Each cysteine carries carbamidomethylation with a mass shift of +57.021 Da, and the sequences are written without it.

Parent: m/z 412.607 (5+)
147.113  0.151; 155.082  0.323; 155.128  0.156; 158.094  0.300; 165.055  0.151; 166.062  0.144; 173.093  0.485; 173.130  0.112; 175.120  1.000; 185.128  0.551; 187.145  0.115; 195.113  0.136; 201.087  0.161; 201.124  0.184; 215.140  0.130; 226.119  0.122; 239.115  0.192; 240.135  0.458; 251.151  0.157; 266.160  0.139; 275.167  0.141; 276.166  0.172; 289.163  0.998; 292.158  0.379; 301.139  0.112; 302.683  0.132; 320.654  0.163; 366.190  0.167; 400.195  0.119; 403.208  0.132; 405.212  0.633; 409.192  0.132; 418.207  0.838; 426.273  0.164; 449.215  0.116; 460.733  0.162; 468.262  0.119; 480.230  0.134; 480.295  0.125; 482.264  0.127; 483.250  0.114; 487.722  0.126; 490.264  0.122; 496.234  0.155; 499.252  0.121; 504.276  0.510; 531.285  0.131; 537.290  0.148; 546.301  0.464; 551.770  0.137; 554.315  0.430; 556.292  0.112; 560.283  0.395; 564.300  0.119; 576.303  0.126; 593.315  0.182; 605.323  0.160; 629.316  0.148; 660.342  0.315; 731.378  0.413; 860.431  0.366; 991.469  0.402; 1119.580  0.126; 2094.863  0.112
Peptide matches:
- MAEEKLTHKMEANKENR | confident
Molecular formula: C84H143N27O29S2 | Calculated mass: 2057.9986 Da | Backbone bonds with an ion: 9 of 16 | Protein: Stathmin (STMN1, P16949) | Protein's organism: Homo sapiens | Precursor neutral mass: 2057.999 Da | Order not shown by the fragments: M1-H8
Peak labels:
  175.12 y1
  289.16 y2
  418.21 y3
  546.30 y4
  731.38 y6
  991.47 y8
  560.28 y9++
  860.43 y7
  660.34 y5
  158.09 y1-NH3
  366.19 y6++
  496.23 y8++
  551.77 y9-NH3++
  487.72 y8-NH3++
  480.30 internal KLTH
  400.20 y3-H2O

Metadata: Organism of origin: Homo sapiens. Conditions of this sample: material: cultured colon cancer cells; method: Q Exactive LC-MS/MS. Enzymatic digestion was performed using trypsin. Fragmentation technique: HCD.